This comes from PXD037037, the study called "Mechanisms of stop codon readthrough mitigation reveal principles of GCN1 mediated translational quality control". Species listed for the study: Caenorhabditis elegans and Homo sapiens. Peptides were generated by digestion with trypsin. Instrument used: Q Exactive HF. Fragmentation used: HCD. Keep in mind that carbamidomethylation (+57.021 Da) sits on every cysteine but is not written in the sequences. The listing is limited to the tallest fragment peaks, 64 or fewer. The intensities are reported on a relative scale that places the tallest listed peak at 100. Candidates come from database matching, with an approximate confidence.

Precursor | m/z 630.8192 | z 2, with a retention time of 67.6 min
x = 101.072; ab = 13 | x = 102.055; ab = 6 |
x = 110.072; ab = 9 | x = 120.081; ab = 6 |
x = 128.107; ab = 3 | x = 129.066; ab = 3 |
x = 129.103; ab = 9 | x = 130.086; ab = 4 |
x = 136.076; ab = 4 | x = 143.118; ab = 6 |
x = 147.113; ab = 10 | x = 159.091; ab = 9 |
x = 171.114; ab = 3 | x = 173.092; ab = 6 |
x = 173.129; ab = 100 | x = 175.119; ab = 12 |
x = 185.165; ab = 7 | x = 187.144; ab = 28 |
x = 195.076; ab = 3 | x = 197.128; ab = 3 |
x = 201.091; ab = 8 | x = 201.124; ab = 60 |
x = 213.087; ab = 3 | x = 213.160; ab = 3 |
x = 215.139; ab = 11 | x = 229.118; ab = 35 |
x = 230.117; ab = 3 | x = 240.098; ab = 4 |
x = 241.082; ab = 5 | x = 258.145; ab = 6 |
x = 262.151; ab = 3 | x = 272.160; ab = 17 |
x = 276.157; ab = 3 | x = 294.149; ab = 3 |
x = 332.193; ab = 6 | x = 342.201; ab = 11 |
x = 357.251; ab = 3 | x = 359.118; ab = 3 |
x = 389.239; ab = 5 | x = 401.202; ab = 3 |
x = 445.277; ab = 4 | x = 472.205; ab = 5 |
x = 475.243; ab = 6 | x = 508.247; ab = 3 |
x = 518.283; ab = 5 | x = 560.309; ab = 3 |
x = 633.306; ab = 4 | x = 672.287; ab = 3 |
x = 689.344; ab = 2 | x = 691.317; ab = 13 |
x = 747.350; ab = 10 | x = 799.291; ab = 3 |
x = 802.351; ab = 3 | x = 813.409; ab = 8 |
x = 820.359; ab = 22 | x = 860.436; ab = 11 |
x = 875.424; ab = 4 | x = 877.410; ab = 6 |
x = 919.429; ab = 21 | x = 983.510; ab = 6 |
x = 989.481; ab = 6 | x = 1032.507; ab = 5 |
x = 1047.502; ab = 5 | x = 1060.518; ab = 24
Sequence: DLLVESEYHR, probability 0.98
PTMs: none; Formula: C55H85N15O19; Precursor mass error: +7.3 ppm; Bonds covered: 6 of 9; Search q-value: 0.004; Neutral mass: 1259.624 Da; Residues the ladder does not order: D1-L2, S6-E7, Y8-H9
Identified fragments: 102.055 -> Imm-E; 110.072 -> Imm-H; 136.076 -> Imm-Y; 175.119 -> y1; 201.124 -> a2; 229.118 -> b2; 342.201 -> b3; 475.243 -> y3; 508.247 -> y8-NH3++; 691.317 -> y5; 802.351 -> y6-H2O; 820.359 -> y6; 919.429 -> y7; 1032.507 -> y8
Probable co-eluting peptide: QEEWEDLGQK, charge 2, m/z 631.29; its peaks: 147.113 -> y1; 332.193 -> y3; 445.277 -> y4; 689.344 -> y6; 875.424 -> y7